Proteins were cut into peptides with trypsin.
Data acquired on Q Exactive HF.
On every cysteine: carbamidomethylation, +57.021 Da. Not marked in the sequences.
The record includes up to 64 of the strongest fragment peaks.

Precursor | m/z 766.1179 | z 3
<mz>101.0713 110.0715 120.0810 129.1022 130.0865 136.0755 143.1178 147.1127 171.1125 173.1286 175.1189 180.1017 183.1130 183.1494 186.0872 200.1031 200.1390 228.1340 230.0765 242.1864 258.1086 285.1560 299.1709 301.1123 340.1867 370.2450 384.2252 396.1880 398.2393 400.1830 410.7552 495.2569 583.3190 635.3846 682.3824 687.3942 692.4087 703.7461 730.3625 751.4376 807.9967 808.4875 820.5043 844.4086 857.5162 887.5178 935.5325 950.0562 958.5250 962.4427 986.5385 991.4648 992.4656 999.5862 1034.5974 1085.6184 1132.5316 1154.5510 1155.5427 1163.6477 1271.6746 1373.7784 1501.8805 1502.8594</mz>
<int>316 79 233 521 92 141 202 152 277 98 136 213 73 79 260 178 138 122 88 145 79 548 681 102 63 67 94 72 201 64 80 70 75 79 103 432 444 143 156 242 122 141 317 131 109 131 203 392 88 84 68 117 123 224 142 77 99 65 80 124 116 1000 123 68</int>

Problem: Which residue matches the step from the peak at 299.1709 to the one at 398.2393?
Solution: The step is 99.0684; valine (V) has residue mass 99.0684 and matches it.

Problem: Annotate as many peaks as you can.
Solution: y1 +R 175.12; y5 635.38; y6 +G 692.41; y7 +K 820.50; y7++ 410.76; y8 +D 935.53; y9 +V 1034.60; y10 +E 1163.65; y12 +PI 1373.78; y12++ 687.39; y13 +K 1501.88; y13++ 751.44; y15++ +VL 857.52; y17++ +GQ 950.06; y18++ +V 999.59; b2 +VA 171.11; b3 +Q 299.17; b4 +V 398.24; b6 +GQ 583.32; b7 +V 682.38; a2 143.12; a4 370.25; internal-GQ 186.09; internal-AQ 200.10; internal-QV-CO 200.14; internal-QV 228.13; internal-LK 242.19; internal-QVG 285.16; internal-PIE 340.19; internal-VGQV 384.23; imm. Q 101.07; imm. F 120.08

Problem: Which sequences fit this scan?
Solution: VAQVGQVLKPIEVDKGFVTLR
Confidence: high, 99%
Could also be: none

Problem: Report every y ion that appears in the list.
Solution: y1, y5, y6, y7, y8, y9, y10, y12, y13, y15, y17 and y18.